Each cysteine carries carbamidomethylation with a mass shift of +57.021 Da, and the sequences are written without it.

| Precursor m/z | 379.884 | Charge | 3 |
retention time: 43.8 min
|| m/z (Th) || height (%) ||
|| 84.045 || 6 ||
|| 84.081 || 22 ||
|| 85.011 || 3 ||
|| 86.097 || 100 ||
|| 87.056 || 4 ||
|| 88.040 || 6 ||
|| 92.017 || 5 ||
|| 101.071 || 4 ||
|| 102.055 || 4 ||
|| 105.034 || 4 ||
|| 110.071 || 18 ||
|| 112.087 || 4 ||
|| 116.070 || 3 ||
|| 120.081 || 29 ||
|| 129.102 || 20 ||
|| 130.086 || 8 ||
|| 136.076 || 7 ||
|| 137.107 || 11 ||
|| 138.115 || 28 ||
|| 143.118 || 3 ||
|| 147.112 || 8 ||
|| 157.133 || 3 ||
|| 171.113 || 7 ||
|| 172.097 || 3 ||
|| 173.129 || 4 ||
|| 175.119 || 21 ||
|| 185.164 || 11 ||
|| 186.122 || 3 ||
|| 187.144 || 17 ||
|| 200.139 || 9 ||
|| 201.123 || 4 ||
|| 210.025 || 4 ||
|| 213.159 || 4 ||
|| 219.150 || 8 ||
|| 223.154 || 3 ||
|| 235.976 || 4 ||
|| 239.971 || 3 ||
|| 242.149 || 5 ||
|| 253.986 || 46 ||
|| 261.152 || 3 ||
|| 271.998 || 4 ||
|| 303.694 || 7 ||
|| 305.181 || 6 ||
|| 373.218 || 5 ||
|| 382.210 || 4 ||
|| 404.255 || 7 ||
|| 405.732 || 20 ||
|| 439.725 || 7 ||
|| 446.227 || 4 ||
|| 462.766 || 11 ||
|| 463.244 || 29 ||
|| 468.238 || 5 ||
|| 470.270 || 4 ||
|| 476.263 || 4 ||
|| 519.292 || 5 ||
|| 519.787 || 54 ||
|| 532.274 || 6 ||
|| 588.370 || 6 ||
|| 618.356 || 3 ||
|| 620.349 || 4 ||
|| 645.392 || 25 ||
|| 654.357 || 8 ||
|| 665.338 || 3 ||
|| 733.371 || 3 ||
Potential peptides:
#1 VLDRPSPPTR [0.99]
Monoisotopic mass: 1136.6302 Da; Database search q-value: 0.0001; Protein: Bent, isoform F (bt, D1YSG0); Organism: Drosophila melanogaster; Measured neutral mass: 1136.630 Da; Order not fixed by the main ion series: P5-S6, P8-T9
Peaks accounted for: 86.097 (immonium L/I) | 519.787 (y9²⁺) | 463.244 (y8²⁺) | 175.119 (y1) | 405.732 (y7²⁺) | 185.164 (a2) | 654.357 (y6) | 88.040 (immonium D) | 373.218 (y3) | 112.087 (immonium R-NH3) | 213.159 (b2) | 470.270 (y4)

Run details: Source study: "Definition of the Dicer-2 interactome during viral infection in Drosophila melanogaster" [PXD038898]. Derived from Drosophila melanogaster. The study maps in vivo protein partners of Dicer-2 in adult fruit flies by anti-GFP immunoprecipitation and mass spectrometry. Dicer-2 null flies complemented with wild-type, helicase-mutant or RNase III-mutant GFP::Dicer-2 were compared with control lines (wild-type and GFP-expressing) after mock (TRIS) or Drosophila C virus injection, in triplicate. Whole flies lysed, anti-GFP immunoprecipitation (uMACS), methanol/ammonium acetate precipitation, reduction-alkylation, trypsin digestion; nanoLC C18 reversed-phase, Q Exactive Plus, positive mode DDA, HCD; spectral counting. Sample details: material: whole adult flies; extract: anti-GFP immunoprecipitate. Enzyme used for proteolysis: trypsin.